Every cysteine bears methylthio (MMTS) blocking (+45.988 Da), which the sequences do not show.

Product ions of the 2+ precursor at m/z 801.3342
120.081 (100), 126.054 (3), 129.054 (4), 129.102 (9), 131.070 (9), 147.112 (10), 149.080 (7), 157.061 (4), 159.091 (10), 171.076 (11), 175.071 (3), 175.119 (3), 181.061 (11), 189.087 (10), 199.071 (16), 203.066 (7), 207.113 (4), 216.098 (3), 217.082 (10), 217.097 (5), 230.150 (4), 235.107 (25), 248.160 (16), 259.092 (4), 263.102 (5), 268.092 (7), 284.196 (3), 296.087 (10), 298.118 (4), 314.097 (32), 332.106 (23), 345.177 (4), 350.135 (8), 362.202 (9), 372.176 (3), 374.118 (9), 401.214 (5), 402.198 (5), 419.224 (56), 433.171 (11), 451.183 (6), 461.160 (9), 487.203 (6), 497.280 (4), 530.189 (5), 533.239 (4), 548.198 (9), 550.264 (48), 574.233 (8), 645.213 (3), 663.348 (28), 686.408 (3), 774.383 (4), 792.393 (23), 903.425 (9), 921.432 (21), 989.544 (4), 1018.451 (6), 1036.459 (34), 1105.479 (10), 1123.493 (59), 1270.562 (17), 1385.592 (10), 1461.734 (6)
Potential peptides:
  ESDFSDEELMGNTK (confident)
Theoretical neutral mass: 1600.6563 Da
Intensity explained: 82%
Bond coverage: 12 of 13
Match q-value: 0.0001
Neutral mass: 1600.654 Da
Residues the ladder does not order: E1-S2
Annotation:
120.081 100 immonium F
126.054 3 n/a
129.054 4 n/a
129.102 9 y1-18
131.070 9 n/a
147.112 10 y1
149.080 7 n/a
157.061 4 n/a
159.091 10 n/a
171.076 11 n/a
175.071 3 internal SD-28
175.119 3 n/a
181.061 11 n/a
189.087 10 a2
199.071 16 b2-18
203.066 7 internal SD
207.113 4 internal FS-28
216.098 3 internal NT
217.082 10 b2
217.097 5 internal FS-18
230.150 4 y2-18
235.107 25 internal FS
248.160 16 y2
259.092 4 internal EE
263.102 5 internal DF
268.092 7 n/a
284.196 3 n/a
296.087 10 n/a
298.118 4 n/a
314.097 32 b3-18
332.106 23 b3
345.177 4 y3-17
350.135 8 internal SDF
362.202 9 y3
372.176 3 internal EEL
374.118 9 internal DEE
401.214 5 y4-18
402.198 5 y4-17
419.224 56 y4
433.171 11 n/a
451.183 6 n/a
461.160 9 n/a
487.203 6 internal DEEL
497.280 4 n/a
530.189 5 n/a
533.239 4 y5-17
548.198 9 b5-18
550.264 48 y5
574.233 8 n/a
645.213 3 n/a
663.348 28 y6
686.408 3 n/a
774.383 4 y7-18
792.393 23 y7
903.425 9 y8-18
921.432 21 y8
989.544 4 n/a
1018.451 6 y9-18
1036.459 34 y9
1105.479 10 y10-18
1123.493 59 y10
1270.562 17 y11
1385.592 10 y12
1461.734 6 n/a

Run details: Organism: Marchantia polymorpha. For digestion, trypsin was used. MS instrument: Orbitrap Exploris 480 | fragmentation: HCD.